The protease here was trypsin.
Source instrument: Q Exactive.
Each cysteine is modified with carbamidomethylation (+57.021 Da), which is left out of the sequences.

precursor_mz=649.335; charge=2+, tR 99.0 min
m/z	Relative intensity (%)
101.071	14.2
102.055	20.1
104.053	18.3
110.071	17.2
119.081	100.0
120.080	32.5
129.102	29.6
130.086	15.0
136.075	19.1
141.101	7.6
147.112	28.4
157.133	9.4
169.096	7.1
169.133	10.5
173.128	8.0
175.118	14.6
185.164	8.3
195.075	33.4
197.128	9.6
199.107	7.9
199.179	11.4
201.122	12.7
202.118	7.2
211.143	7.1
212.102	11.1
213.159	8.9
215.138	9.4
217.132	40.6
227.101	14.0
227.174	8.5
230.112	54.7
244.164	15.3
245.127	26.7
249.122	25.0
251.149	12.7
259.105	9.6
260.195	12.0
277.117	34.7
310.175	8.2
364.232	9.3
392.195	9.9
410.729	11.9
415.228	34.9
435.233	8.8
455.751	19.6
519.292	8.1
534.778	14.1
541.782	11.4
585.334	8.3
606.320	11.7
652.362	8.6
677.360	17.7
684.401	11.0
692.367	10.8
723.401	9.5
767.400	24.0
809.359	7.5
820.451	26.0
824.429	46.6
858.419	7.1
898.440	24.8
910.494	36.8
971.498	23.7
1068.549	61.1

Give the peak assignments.
y1 +K at 147.112 | y2 +L at 260.195 | y4 +CV at 519.292 | y5 +S at 606.320 | y6 +A at 677.360 | y7 +F at 824.429 | y8 +F at 971.498 | y9 +P at 1068.549 | y9++ at 534.778 | b2 +TQ at 230.112 | y1-H2O at 129.102 | y1-NH3 at 130.086 | b2-H2O at 212.102 | a2 at 202.118 | PFF internal at 392.195 | imm(Q) at 101.071 | imm(F) at 120.080

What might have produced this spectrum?
TQPFFASCVLK (very high)

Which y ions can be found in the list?
y1, y2, y4, y5, y6, y7, y8 and y9.

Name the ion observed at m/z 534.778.
It is y9++ at m/z 534.778: the last 9 residues (PFFASCVLK), charge 2+.

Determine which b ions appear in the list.
b2.

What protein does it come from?
ATP-dependent RNA helicase (DDX1, A0A671WIC3), residues 224 to 234.